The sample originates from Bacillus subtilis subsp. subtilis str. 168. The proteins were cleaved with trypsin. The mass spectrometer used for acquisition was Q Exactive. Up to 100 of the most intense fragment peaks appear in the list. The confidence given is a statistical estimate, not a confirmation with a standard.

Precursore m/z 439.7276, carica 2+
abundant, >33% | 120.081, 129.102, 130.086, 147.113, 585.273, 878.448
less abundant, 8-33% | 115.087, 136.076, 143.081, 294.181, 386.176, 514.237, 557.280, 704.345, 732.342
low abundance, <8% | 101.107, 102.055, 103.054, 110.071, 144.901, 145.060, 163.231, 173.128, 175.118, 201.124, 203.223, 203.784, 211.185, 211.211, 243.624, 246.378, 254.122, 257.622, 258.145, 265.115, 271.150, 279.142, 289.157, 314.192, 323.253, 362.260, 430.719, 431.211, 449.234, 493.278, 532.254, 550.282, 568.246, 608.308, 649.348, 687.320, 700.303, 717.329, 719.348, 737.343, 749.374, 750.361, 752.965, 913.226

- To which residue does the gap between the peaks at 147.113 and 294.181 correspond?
  A residue mass of 147.068, that of phenylalanine (F), matches the observed gap of 147.068.

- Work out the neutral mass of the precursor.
  It comes to 877.441 Da, via (m/z − 1.00728) × 2.

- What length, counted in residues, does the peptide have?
  7 amino acid residues.

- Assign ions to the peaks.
  y1 +K 147.113, y2 +F 294.181, y4 +QA 493.278, y5 +D 608.308, b2 +NR 271.150, b3 +D 386.176, b4 +Q 514.237, b4^2 257.622, b5 +A 585.273, b6 +F 732.342, y1-18 129.102, y1-17 130.086, b2-17 254.122, b5-17 568.246, a5 557.280, a6 704.345, p-18^2 430.719, p-17^2 431.211, p 878.448, Imm-K 101.107, Imm-F 120.081

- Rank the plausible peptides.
  1) NRDQAFK, near certain, 99%

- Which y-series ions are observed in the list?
  y1, y2, y4 and y5.

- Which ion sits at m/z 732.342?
  m/z 732.342 = b6; the first 6 residues (NRDQAF), charge 1+.

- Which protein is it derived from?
  Uncharacterized protein YhgE (yhgE, P32399), residues 351 to 357.